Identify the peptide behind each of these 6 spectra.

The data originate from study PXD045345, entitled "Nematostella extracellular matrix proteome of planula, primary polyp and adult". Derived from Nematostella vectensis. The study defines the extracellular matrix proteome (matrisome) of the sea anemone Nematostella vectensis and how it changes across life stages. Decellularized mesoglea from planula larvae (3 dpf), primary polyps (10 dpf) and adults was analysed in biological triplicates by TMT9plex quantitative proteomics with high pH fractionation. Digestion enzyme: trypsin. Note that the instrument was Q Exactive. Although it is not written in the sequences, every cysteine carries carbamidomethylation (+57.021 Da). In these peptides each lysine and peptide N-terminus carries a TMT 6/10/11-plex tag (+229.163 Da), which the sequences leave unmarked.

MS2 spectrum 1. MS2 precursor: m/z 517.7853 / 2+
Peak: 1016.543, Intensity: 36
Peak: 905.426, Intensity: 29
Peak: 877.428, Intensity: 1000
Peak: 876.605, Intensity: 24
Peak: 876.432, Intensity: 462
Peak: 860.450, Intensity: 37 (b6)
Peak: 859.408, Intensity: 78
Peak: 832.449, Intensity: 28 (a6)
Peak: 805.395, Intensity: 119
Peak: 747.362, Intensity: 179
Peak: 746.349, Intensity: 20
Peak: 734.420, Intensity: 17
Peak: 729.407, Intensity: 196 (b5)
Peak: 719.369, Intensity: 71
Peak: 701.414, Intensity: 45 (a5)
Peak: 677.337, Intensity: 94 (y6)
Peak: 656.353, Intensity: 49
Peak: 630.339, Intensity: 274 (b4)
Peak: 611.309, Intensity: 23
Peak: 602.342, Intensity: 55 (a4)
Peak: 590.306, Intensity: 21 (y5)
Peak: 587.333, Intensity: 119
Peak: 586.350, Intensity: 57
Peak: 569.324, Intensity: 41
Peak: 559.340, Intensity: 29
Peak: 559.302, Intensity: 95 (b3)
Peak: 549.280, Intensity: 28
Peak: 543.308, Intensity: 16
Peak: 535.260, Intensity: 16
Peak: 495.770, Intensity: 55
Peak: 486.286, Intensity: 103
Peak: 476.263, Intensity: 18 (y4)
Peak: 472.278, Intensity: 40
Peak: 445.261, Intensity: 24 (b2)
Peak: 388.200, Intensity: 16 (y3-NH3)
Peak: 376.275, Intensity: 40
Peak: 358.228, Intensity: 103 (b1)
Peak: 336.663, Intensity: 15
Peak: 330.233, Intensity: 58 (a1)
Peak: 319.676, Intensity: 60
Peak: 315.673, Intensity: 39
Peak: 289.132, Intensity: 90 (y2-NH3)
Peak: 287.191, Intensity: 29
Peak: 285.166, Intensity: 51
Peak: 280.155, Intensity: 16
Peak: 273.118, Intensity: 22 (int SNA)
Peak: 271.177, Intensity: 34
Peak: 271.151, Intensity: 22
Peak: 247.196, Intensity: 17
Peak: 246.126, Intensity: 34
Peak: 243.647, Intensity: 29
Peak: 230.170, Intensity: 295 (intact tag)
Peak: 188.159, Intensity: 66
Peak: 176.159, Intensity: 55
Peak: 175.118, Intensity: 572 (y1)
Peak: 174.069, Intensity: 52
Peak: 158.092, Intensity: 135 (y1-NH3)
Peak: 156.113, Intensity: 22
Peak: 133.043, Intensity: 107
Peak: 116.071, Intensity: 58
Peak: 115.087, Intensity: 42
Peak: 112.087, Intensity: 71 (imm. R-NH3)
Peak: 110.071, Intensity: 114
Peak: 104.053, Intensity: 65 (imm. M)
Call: QSNAVMR (confidence 99%)
Calculated monoisotopic mass: 1033.5542 Da | Error: +1.8 ppm | Backbone bonds with an ion: 6 of 6

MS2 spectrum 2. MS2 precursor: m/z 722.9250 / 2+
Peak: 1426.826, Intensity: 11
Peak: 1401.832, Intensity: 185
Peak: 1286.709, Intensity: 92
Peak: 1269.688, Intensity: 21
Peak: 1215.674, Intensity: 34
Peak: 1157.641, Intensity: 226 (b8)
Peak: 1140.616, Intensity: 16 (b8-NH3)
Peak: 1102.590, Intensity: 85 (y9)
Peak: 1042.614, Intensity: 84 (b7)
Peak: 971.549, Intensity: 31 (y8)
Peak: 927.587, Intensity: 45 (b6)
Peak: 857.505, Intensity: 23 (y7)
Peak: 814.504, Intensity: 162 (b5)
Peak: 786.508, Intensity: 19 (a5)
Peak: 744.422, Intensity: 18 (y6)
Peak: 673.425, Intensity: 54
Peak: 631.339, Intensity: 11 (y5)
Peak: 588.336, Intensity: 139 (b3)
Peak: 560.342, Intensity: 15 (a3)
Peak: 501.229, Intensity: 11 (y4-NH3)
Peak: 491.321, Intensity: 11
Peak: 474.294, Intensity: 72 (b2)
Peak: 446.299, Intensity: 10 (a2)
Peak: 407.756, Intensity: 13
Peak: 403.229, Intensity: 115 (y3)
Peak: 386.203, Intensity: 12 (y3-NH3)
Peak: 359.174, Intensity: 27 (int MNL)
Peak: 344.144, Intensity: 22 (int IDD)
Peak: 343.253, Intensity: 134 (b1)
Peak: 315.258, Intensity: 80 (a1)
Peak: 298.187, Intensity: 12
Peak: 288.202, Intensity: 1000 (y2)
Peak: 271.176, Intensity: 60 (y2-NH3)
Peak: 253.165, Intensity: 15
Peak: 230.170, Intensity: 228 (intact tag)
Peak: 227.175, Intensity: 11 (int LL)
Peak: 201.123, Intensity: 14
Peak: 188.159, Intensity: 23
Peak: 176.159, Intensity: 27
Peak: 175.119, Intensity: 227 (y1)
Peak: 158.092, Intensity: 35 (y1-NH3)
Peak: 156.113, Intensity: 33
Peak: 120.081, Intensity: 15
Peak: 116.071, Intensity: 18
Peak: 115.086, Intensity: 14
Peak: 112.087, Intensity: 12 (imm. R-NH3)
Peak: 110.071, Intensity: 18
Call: LMNLLIDDIR (confidence 99%)
Calculated monoisotopic mass: 1443.8322 Da | Error: +2.2 ppm | Backbone bonds with an ion: 9 of 9

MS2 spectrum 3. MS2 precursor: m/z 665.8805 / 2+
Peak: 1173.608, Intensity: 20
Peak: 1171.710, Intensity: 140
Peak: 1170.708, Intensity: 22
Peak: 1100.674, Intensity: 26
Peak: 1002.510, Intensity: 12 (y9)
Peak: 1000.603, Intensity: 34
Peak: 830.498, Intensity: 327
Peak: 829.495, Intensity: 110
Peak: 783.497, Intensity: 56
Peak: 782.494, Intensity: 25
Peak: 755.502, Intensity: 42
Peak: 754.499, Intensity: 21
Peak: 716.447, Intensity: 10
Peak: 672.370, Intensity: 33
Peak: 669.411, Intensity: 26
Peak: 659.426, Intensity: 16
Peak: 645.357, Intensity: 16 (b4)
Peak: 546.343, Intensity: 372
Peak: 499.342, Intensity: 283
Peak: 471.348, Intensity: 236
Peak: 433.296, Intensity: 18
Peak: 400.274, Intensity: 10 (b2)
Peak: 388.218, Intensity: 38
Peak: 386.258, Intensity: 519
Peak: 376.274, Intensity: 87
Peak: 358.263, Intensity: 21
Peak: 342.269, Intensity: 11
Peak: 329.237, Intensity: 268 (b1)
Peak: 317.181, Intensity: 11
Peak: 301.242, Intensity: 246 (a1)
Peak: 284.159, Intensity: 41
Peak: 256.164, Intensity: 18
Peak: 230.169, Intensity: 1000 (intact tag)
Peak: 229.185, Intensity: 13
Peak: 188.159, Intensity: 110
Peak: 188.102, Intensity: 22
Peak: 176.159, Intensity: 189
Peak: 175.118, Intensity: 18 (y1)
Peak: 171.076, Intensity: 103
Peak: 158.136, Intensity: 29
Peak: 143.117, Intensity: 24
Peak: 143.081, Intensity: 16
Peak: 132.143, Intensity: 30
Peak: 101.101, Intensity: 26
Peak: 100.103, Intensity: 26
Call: VAMNILNNGR (confidence 90%)
Calculated monoisotopic mass: 1329.7390 Da | Error: +5.6 ppm | Backbone bonds with an ion: 4 of 9

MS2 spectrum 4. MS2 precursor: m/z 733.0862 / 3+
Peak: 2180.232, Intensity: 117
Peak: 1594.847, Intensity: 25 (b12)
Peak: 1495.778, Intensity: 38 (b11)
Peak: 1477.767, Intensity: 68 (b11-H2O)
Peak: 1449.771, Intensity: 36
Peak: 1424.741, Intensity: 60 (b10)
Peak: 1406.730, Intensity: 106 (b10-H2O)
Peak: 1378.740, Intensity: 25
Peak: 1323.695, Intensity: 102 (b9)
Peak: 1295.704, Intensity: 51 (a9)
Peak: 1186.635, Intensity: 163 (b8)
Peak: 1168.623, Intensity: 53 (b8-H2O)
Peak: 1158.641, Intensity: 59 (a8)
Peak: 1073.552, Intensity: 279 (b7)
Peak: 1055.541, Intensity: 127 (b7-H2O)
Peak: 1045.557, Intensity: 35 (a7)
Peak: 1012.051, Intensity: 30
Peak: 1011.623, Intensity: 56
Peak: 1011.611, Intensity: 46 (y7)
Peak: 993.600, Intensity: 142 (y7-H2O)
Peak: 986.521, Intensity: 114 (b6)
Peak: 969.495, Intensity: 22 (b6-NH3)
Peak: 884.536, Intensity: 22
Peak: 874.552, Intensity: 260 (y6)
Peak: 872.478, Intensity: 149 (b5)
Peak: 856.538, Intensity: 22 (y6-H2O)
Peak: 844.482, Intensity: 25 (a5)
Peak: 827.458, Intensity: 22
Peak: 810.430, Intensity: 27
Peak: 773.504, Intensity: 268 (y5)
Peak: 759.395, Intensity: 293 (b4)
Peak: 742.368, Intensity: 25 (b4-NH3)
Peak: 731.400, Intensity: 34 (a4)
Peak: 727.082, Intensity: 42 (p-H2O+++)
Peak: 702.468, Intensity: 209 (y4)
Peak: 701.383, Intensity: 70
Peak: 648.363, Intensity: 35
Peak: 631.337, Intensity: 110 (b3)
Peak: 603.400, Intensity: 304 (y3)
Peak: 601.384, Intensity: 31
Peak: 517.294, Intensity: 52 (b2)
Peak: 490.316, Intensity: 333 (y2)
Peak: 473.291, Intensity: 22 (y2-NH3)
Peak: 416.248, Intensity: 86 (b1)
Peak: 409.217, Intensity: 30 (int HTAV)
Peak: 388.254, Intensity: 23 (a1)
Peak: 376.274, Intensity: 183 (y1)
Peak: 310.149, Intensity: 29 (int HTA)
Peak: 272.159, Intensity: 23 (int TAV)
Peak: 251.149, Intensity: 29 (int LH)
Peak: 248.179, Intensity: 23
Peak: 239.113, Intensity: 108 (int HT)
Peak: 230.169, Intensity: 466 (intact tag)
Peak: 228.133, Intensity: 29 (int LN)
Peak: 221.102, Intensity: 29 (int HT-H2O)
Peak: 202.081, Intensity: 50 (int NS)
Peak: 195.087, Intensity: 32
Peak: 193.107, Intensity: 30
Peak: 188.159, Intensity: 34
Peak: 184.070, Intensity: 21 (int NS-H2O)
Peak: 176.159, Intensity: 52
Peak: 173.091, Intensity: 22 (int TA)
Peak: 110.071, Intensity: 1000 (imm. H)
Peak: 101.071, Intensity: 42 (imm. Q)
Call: WTNQLNSLHTAVINK (confidence 99%)
Calculated monoisotopic mass: 2196.2421 Da | Error: -2.4 ppm | Backbone bonds with an ion: 14 of 14

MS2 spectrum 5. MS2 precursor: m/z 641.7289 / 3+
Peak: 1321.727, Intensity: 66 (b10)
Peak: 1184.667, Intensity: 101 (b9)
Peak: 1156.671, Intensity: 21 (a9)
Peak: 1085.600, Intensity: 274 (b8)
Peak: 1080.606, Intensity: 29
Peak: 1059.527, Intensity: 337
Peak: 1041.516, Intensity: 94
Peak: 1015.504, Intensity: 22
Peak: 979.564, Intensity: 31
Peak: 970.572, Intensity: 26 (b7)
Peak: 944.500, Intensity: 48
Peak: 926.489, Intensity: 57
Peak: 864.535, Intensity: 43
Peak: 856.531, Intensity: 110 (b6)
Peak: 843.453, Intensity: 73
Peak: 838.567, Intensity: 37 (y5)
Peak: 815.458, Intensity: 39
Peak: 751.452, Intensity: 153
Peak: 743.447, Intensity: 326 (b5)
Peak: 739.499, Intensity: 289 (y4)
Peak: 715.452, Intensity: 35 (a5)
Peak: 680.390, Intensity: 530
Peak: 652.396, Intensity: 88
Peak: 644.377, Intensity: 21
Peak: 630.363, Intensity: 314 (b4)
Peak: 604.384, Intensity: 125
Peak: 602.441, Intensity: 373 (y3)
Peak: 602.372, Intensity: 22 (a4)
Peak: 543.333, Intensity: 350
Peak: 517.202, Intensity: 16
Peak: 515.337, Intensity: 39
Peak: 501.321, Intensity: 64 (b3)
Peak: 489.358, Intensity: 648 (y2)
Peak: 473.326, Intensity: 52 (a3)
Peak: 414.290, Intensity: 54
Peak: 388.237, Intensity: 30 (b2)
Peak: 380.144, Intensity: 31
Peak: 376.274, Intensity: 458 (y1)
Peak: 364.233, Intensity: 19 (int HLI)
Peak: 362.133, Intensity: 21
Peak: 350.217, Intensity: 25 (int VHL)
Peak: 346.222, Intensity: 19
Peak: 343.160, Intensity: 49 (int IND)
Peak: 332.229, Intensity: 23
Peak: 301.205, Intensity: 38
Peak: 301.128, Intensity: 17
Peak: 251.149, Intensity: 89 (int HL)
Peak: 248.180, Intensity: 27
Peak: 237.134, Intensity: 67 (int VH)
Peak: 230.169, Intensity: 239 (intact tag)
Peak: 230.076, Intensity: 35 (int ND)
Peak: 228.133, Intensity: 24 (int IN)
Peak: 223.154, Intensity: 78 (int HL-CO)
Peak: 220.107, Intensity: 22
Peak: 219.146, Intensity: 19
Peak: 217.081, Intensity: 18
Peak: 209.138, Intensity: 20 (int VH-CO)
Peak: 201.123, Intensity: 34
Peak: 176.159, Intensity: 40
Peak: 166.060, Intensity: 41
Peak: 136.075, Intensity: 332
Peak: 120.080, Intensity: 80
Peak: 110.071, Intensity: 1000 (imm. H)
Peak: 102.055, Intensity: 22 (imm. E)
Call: GTIEIINDVHLIK (confidence 99%)
Calculated monoisotopic mass: 1922.1606 Da | Error: +2.2 ppm | Backbone bonds with an ion: 11 of 12

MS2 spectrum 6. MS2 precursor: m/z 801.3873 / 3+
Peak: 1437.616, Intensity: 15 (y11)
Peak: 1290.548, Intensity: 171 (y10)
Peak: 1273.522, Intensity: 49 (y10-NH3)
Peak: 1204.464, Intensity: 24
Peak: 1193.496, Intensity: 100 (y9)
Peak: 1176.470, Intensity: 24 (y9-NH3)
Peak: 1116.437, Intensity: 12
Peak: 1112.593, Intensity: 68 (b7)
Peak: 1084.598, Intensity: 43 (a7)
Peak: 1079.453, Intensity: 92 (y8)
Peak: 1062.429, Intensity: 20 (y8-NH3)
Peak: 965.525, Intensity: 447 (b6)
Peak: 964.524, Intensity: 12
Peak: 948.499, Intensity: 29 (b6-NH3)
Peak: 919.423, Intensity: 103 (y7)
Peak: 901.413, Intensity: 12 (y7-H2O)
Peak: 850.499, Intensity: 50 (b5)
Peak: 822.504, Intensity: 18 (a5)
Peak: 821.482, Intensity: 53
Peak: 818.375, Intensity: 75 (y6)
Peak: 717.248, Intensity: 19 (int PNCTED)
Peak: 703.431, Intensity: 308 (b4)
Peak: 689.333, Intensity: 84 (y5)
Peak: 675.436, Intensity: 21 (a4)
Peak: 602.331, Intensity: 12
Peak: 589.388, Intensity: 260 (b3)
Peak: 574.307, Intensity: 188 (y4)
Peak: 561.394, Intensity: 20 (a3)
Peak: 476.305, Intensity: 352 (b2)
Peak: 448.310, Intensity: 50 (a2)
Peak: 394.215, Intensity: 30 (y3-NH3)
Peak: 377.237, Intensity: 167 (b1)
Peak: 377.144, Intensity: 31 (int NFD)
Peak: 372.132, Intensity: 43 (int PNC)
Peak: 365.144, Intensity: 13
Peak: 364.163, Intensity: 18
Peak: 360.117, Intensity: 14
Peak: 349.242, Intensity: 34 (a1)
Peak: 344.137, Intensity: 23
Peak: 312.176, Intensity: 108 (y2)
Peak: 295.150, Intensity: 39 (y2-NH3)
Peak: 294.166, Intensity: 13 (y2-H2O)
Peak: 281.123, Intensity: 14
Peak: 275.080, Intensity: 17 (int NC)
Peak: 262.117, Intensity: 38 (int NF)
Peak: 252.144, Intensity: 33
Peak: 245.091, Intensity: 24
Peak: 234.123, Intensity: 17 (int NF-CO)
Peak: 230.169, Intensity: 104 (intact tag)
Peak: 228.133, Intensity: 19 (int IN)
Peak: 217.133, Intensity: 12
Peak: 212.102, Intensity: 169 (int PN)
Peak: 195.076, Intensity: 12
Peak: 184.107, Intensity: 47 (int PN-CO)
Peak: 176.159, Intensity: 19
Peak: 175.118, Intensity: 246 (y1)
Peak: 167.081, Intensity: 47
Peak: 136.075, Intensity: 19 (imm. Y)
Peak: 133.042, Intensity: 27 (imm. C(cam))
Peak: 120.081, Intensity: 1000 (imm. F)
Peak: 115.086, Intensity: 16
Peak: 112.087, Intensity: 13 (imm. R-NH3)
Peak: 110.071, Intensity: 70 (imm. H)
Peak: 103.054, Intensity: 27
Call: FVINFDFPNCTEDYVHR (confidence 99%)
Calculated monoisotopic mass: 2401.1364 Da | Error: +1.5 ppm | Backbone bonds with an ion: 15 of 16